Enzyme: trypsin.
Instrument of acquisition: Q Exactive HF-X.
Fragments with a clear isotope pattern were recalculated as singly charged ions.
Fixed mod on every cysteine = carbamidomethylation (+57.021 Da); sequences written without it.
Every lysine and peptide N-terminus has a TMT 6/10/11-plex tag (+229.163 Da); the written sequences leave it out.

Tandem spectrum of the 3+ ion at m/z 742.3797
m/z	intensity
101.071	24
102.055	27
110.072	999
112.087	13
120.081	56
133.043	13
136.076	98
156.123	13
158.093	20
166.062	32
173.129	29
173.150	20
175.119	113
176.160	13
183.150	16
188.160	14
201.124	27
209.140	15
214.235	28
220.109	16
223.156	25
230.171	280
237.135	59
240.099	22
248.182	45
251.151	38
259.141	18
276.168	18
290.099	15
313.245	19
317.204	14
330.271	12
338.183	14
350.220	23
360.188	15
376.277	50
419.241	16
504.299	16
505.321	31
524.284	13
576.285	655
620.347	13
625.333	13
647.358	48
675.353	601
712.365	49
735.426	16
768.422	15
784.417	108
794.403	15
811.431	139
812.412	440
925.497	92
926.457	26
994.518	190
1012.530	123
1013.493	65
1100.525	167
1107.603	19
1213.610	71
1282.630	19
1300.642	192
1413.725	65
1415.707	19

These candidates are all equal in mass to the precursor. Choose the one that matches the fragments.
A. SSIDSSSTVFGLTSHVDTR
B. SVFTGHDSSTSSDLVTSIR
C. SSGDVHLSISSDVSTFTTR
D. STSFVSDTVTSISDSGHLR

Option C. Series b and y, matched ions: 3 for A, 2 for B, 18 for C and 2 for D.

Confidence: very high, 99%
Fragment annotation: 110.072 (imm H); 112.087 (imm R-NH3); 120.081 (imm F); 158.093 (y(1)-NH3); 173.129 (int(LS-CO)); 175.119 (y(1)); 201.124 (int(LS)); 209.140 (int(VH-CO)); 223.156 (int(HL-CO)); 230.171 (intact tag); 237.135 (int(VH)); 251.151 (int(HL)); 259.141 (y(2)-NH3); 276.168 (y(2)); 290.099 (int(SSD)); 317.204 (b(1)); 338.183 (int(HLS)); 350.220 (int(VHL)); 360.188 (y(3)-NH3); 524.284 (y(4)); 576.285 (b(4)); 625.333 (y(5)); 647.358 (a(5)); 675.353 (b(5)); 712.365 (y(6)); 784.417 (a(6)); 794.403 (b(6)-H2O); 811.431 (y(7)); 812.412 (b(6)); 925.497 (b(7)); 926.457 (y(8)); 994.518 (b(8)-H2O); 1012.530 (b(8)); 1013.493 (y(9)); 1100.525 (y(10)); 1107.603 (b(9)-H2O); 1213.610 (y(11)); 1282.630 (y(12)-H2O); 1300.642 (y(12)); 1413.725 (y(13))